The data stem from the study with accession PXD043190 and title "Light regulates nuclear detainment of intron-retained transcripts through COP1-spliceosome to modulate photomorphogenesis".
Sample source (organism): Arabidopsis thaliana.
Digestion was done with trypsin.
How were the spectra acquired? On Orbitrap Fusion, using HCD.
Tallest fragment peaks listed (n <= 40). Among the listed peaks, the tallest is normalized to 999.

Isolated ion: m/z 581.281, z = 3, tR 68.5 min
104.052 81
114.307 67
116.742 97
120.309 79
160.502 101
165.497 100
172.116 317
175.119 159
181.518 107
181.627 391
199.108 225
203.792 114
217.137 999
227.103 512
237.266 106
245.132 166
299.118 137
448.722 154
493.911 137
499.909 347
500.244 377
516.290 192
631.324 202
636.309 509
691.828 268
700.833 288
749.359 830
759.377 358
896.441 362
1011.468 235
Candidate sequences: {"MLPELFDHQDQNVR": "99%"}
Elemental formula: C75H116N22O24S | Theoretical neutral mass: 1740.8254 Da | Intensity explained: 76% | Bonds covered: 8 of 13
Assignments: {"Imm-M": 104.052, "y1": 175.119, "int PE-CO": 199.108, "a2": 217.137, "int PE": 227.103, "b2": 245.132, "y7 2+": 448.722, "y12 3+": 499.909, "y12 3+ iso1": 500.244, "y4": 516.290, "y10 2+": 636.309, "y11-H2O 2+": 691.828, "y11 2+": 700.833, "y12 2+": 749.359, "y6": 759.377, "y7": 896.441, "y8": 1011.468}